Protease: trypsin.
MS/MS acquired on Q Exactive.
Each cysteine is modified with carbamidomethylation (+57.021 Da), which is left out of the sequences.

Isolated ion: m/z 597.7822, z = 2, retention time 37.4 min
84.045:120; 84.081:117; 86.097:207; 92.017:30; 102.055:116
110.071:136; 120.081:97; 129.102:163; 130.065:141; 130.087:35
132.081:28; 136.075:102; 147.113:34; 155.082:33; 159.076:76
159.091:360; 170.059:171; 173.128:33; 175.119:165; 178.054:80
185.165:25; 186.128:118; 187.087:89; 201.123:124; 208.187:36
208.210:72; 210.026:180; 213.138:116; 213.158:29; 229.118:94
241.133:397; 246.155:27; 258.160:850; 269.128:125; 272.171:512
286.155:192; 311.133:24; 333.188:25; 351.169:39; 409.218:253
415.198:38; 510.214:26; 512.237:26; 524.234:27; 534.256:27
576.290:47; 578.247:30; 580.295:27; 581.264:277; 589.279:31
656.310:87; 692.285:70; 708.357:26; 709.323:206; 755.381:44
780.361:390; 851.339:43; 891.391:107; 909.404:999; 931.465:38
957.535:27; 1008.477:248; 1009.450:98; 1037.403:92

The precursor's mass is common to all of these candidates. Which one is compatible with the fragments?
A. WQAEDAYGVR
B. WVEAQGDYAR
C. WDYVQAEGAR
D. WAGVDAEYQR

Final answer: B, WVEAQGDYAR.

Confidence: 99%
Ion assignments: 84.045 -> imm(E-H2O), 102.055 -> imm(E), 136.075 -> imm(Y), 159.091 -> imm(W), 175.119 -> y1, 201.123 -> internal-VE-CO, 229.118 -> internal-VE, 246.155 -> y2, 258.160 -> a2, 286.155 -> b2, 409.218 -> y3, 415.198 -> b3, 581.264 -> y5, 709.323 -> y6, 780.361 -> y7, 891.391 -> y8-H2O, 909.404 -> y8, 1008.477 -> y9